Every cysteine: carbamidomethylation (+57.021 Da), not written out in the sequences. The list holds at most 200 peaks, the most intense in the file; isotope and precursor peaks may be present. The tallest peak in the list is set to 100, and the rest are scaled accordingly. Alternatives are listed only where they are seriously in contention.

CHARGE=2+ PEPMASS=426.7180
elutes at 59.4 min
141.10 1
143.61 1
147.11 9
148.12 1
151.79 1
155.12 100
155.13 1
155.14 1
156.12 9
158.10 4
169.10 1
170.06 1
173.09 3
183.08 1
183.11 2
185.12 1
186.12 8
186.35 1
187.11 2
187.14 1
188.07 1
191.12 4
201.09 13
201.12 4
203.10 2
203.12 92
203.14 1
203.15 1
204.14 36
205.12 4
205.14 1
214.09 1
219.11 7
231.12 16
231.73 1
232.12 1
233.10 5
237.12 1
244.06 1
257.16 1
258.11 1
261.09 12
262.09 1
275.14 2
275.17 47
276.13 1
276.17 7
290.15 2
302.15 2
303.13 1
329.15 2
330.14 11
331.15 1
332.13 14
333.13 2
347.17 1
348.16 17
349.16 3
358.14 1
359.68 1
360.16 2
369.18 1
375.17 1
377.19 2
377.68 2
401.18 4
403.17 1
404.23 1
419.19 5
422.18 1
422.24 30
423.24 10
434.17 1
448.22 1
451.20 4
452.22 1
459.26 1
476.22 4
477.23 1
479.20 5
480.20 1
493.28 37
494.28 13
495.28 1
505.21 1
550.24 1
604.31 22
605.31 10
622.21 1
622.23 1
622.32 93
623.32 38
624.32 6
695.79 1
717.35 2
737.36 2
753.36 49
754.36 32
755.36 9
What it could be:
* VMEAFAGK | 0.99
Modifications: none; Theoretical neutral mass: 851.4211 Da; Error: +0.4 ppm; Share of listed intensity explained: 78%; Bonds covered: 7 of 7; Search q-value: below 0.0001; Neutral mass: 851.421 Da
Explained peaks: y6 622.32, a2 203.12, y7 753.36, y3 275.17, y6 isotope 623.32, y5 493.28, y2 204.14, y7 isotope 754.36, y4 422.24, y6-H2O 604.31, int. EAF 348.16, b2 231.12, int. MEA 332.13, y5 isotope 494.28, int. EA 201.09, int. ME 261.09, int. EAF-H2O 330.14, y6-H2O isotope 605.31, y4 isotope 423.24, y1 147.11, y2-H2O 186.12, y3 isotope 276.17, int. AF 219.11, y6 2nd isotope 624.32, int. EAFA 419.19, int. MEAF 479.20, int. ME-CO 233.10, int. AF-CO 191.12, int. EAF isotope 349.16, int. EA-CO 173.09, y2-NH3 187.11, b3 360.16, int. AFA 290.15, int. MEA isotope 333.13, y7 2+ 377.19, y2 isotope 205.14, y4-H2O 404.23, y5 2nd isotope 495.28, int. ME isotope 262.09, b2 isotope 232.12, int. FAG 276.13, int. EA-H2O 183.08, int. EAF-H2O isotope 331.15, int. MEAF isotope 480.20, y3-H2O 257.16, y1 isotope 148.12

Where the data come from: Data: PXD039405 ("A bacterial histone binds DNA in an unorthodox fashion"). Experimental condition: organism: Bdellovibrio bacteriovorus; material: cells; extract: whole cell extract; method: Q Exactive, HCD, 120 min gradient. The enzyme used for digestion was trypsin. Precursor fragmentation: HCD.